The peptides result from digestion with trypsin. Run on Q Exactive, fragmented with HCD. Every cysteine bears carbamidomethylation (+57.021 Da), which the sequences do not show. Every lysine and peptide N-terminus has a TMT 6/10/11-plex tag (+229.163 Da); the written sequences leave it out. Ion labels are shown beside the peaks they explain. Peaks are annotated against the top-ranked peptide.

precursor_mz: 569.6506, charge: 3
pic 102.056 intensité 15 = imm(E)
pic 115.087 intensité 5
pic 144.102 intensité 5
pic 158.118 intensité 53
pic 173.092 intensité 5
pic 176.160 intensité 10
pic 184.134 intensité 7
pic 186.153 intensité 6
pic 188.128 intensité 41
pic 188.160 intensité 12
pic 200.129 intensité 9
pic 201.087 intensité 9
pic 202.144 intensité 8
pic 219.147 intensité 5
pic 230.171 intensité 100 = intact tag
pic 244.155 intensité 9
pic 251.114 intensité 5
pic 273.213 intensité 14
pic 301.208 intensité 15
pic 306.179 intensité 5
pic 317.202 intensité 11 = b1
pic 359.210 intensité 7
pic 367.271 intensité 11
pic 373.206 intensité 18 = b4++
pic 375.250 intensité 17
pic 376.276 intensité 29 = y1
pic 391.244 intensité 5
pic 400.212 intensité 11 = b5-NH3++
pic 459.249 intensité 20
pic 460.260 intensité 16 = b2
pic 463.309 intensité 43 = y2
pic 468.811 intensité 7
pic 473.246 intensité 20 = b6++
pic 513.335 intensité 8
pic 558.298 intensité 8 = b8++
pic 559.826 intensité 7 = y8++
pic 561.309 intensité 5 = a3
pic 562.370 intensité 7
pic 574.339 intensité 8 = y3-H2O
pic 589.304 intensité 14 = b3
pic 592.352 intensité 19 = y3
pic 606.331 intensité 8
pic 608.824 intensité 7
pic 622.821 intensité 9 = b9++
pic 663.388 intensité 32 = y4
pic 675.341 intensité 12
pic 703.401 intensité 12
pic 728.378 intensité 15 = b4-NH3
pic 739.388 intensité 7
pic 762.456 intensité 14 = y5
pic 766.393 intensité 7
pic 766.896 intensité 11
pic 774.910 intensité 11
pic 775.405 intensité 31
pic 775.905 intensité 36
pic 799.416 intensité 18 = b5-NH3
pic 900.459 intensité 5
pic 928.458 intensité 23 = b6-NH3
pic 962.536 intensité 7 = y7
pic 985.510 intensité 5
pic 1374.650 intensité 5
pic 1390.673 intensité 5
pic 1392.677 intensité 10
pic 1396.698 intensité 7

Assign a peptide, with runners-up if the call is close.
SE[Methyl]ERAEVAESK
Posterior probability: 0.85

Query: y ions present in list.
y1, y2, y3, y4, y5, y7 and y8.

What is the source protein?
Tropomyosin beta chain (Tpm2, P58774), residues 179 to 189.

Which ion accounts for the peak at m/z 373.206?
The m/z 373.206 peak is b4++, meaning the first 4 residues (SEER), charge 2+.

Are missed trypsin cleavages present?
1 found, after R4.